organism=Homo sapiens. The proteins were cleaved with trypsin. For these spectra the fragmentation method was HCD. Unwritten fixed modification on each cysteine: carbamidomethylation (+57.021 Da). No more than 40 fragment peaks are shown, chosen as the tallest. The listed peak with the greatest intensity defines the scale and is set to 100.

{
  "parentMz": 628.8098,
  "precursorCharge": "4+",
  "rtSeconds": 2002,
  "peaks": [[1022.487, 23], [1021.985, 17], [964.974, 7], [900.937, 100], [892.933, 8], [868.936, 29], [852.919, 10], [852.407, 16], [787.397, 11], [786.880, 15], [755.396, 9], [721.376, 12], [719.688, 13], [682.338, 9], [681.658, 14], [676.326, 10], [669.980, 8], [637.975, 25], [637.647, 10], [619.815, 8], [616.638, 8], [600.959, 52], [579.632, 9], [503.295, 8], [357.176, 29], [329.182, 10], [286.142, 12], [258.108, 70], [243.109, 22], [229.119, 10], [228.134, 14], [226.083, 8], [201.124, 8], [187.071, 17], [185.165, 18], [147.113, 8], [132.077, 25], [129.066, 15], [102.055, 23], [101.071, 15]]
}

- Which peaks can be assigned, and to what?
  a2 101.071, immonium E 102.055, b2 129.066, y1 147.113, internal-GE 187.071, internal-EV-28 201.124, internal-IN 228.134, internal-EV 229.119, internal-NQ 243.109, b3 258.108, internal-GEV 286.142, a4 329.182, b4 357.176, y4 503.295, y15^3 600.959, y17^3 681.658, y12^2 721.376, y13^2 786.880, y14^2 852.407, y15-64^2 868.936, y15^2 900.937, y16^2 964.974, y17^2 1021.985, y17^2 isotope 1022.487

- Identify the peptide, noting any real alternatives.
  1) AGEVINQPMMM[Oxidation]AARQLHDEARK, 0.85
2) AGEVINQPMM[Oxidation]MAARQLHDEARK, 0.10
These differ only in where the modification sits.

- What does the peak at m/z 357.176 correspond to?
  m/z 357.176 is identified as b4, representing the first 4 residues (AGEV), charge 1+.

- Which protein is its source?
  Vinculin (VCL, P18206), residues 890 to 911.

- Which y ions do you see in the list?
  y1, y4, y12, y13, y14, y15, y16 and y17.